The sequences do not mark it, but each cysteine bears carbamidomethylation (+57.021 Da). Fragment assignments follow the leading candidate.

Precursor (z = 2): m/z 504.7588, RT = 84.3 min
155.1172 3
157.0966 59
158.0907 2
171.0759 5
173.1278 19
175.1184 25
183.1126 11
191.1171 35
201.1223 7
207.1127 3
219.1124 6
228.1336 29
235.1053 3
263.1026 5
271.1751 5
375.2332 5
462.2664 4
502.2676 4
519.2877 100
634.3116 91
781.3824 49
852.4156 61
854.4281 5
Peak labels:
- 175.1184: y1
- 375.2332: y3
- 462.2664: y4
- 519.2877: y5
- 634.3116: y6
- 781.3824: y7
- 852.4156: y8
- 157.0966: b2
- 228.1336: b3
- 158.0907: y1-NH3
- 271.1751: y2-NH3
- 173.1278: int SI-CO
- 183.1126: int SI-H2O
- 191.1171: int AF-CO
- 201.1223: int SI
- 219.1124: int AF
- 235.1053: int FD-CO
- 263.1026: int FD
Best candidate: GVAFDGSSIR (99%)
PTMs: none | Molecular formula: C43H69N13O15 | Calculated mass: 1007.5036 Da | Share of listed intensity explained: 96% | Bond coverage: 7 of 9 | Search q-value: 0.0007 | Precursor neutral mass: 1007.503 Da

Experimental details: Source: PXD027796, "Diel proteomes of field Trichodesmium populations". Experimental condition: organism: Trichodesmium; material: colonies of mixed morphology; setting: open ocean surface, subtropical Atlantic; extract: SDS protein extract, tryptic digest. Proteolytic enzyme: trypsin. The mass spectrometer used for acquisition was Q Exactive HF.